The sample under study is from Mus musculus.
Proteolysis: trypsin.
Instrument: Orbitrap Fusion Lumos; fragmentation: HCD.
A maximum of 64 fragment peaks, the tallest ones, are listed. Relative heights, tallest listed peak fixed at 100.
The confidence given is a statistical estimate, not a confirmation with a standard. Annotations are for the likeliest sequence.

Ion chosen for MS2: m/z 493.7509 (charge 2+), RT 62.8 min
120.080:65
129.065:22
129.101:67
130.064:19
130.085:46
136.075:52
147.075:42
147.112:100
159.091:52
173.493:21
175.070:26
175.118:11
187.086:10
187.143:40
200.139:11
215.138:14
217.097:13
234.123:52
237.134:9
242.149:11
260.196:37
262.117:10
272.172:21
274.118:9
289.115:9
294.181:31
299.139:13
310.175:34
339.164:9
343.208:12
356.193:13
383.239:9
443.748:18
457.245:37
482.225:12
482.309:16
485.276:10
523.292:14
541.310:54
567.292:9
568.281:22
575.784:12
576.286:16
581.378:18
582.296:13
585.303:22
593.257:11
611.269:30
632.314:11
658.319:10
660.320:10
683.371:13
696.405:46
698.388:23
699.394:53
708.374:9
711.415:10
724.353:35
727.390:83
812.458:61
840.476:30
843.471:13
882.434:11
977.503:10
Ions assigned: 120.080 -> F immonium; 129.101 -> y1-H2O; 130.085 -> y1-NH3; 136.075 -> Y immonium; 147.075 -> a2; 147.112 -> y1; 175.070 -> b2; 289.115 -> b3; 294.181 -> y2; 356.193 -> internal-NLQ; 457.245 -> y3; 567.292 -> y4-H2O; 568.281 -> y4-NH3; 585.303 -> y4; 698.388 -> y5; 882.434 -> y7-NH3
Matches: {"SSNLQYFK": "99%"}
Chemical formula: C45H67N11O14
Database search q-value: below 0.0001
Taxon: Mus musculus
Residues the ladder does not order: none